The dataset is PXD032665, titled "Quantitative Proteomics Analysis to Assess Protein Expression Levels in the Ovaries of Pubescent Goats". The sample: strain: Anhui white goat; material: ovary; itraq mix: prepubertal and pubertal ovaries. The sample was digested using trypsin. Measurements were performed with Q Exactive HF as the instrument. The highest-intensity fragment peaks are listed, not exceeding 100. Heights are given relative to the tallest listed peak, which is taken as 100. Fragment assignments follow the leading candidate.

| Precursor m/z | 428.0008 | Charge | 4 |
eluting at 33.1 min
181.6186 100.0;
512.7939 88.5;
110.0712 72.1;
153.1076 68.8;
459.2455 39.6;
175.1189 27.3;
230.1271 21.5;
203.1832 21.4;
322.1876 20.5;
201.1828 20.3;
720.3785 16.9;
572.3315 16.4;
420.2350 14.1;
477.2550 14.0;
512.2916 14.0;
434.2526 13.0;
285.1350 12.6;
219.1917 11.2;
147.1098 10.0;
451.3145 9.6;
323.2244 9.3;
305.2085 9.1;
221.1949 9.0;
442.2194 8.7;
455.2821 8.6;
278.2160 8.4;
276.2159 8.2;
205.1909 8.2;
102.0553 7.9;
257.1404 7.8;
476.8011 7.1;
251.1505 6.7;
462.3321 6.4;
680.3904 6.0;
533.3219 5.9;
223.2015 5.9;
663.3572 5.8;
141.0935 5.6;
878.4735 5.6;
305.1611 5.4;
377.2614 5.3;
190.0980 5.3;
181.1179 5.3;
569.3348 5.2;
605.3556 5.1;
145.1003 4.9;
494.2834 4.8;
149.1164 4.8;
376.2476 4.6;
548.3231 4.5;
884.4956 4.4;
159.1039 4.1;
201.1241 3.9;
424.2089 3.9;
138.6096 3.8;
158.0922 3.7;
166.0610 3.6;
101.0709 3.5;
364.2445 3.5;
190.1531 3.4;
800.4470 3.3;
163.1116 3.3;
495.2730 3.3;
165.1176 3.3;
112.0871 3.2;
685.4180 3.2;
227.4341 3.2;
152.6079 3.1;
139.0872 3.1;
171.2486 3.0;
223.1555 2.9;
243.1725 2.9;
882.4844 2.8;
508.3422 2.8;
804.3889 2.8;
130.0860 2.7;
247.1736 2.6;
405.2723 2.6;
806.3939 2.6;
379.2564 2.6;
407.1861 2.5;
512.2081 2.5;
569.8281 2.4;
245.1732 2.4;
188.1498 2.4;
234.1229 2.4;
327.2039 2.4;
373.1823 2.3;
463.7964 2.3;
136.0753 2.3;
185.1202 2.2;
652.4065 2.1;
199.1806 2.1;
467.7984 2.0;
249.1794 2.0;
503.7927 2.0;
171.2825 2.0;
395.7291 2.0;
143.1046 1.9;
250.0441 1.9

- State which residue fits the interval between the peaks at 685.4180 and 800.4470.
  Gap 115.0290: aspartate (D), residue mass 115.0269.

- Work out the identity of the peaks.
  175.12 (y1 +R); 322.19 (y2 +F); 459.25 (y3 +H); 230.13 (y3^2+); 572.33 (y4 +I); 685.42 (y5 +L); 800.45 (y6 +D); 477.26 (b1 +(+304.21)-D(+57.02)); 455.28 (b2^2+ +K(+304.21)); 512.79 (b3^2+ +D); 569.33 (b4^2+ +L); 512.29 (b7^3+ +IHF); 158.09 (y1-17); 305.16 (y2-17); 442.22 (y3-17); 503.79 (b3-18^2+); 110.07 (immonium H); 112.09 (immonium R-17)

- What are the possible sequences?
  (+304.21)-D(+57.02)K(+304.21)DLIHFR [85%]; (+304.21)-DK(+304.21)D(+57.02)LIHFR [5%]

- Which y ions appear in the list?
  y1, y2, y3, y4, y5 and y6.

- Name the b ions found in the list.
  b1, b2, b3, b4 and b7.

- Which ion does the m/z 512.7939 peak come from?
  At m/z 512.7939 the ion is b3^2+, which denotes the first 3 residues (DKD), charge 2+.